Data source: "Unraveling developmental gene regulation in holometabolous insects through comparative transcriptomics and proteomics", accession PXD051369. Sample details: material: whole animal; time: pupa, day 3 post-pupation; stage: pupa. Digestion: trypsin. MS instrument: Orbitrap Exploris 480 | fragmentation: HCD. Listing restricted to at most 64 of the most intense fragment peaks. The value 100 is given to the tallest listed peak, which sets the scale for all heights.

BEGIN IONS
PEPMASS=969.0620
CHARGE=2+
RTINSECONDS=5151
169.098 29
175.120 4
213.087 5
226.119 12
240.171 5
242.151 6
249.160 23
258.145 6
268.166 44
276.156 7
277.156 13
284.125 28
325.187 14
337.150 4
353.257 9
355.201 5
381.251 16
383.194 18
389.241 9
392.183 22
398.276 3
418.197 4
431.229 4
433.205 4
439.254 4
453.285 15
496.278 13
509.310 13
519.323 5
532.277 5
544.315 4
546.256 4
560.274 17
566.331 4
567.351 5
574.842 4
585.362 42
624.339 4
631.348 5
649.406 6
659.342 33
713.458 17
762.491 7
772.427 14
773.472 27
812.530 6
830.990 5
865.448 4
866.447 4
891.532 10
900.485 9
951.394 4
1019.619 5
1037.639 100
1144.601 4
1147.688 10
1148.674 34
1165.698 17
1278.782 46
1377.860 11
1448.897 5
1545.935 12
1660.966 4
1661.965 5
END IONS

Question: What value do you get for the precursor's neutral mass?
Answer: 1936.109 Da [(m/z − 1.00728) × 2].

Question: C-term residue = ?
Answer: Residue: lysine (K).

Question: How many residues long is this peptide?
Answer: 17 residues.

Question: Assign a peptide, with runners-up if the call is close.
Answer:
1) YLDPAVIQPQVKPVLEK (almost certain)

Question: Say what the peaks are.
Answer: 169.098 = internal PA, 213.087 = internal DP, 226.119 = internal QP, 242.151 = internal IQ, 249.160 = a2, 258.145 = y2-H2O, 268.166 = internal PAV, 276.156 = y2, 277.156 = b2, 284.125 = internal DPA, 325.187 = internal PQV, 381.251 = internal PAVI, 383.194 = internal DPAV, 389.241 = y3, 392.183 = b3, 439.254 = internal PVLE, 453.285 = internal PQVK, 509.310 = internal PAVIQ, 519.323 = y9^2+, 532.277 = a5, 560.274 = b5, 567.351 = y5-H2O, 574.842 = y10-NH3^2+, 585.362 = y5, 631.348 = a6, 649.406 = internal PQVKPV, 659.342 = b6, 713.458 = y6, 772.427 = b7, 773.472 = y14^2+, 812.530 = y7, 830.990 = y15^2+, 900.485 = b8, 1019.619 = y9-H2O, 1037.639 = y9, 1147.688 = y10-H2O, 1148.674 = y10-NH3, 1165.698 = y10, 1278.782 = y11, 1377.860 = y12, 1448.897 = y13, 1545.935 = y14, 1660.966 = y15, 1661.965 = b15

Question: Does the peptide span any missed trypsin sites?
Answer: Zero.

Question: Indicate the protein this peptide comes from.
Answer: Protein phosphatase PP2A regulatory subunit A (101741612, A0A8R2AHV8), residues 552 to 568 (shared; other genes: 1).

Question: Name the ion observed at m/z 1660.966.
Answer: Assignment for m/z 1660.966: y15, i.e. the last 15 residues (DPAVIQPQVKPVLEK), charge 1+.

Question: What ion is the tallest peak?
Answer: For m/z 1037.639, the assignment is y9: the last 9 residues (PQVKPVLEK), charge 1+.